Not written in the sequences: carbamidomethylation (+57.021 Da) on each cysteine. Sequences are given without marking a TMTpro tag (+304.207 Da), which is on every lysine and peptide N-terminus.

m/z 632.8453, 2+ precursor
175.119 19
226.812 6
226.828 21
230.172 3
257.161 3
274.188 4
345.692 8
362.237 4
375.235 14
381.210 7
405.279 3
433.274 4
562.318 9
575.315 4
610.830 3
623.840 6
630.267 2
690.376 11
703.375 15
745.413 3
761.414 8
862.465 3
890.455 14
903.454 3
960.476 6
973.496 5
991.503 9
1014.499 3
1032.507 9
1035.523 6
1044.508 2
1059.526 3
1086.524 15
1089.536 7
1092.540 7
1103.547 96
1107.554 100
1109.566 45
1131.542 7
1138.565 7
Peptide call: GAEQAETVR
Chance of being right: 99%
Mods: only the fixed ones
Calculated mass: 1263.6744 Da
Bonds covered: 8 of 8
Order not fixed by the main ion series: none
What each peak is:
175.12  y1
274.19  y2
375.24  y3
575.32  y5
703.38  y6
903.45  y8
362.24  b1
433.27  b2
562.32  b3
690.38  b4
761.41  b5
890.46  b6
991.50  b7
257.16  y2-NH3
973.50  b7-H2O
405.28  a2
862.47  a6
623.84  parent-H2O++

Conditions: The digestion used trypsin. Run on Orbitrap Fusion Lumos.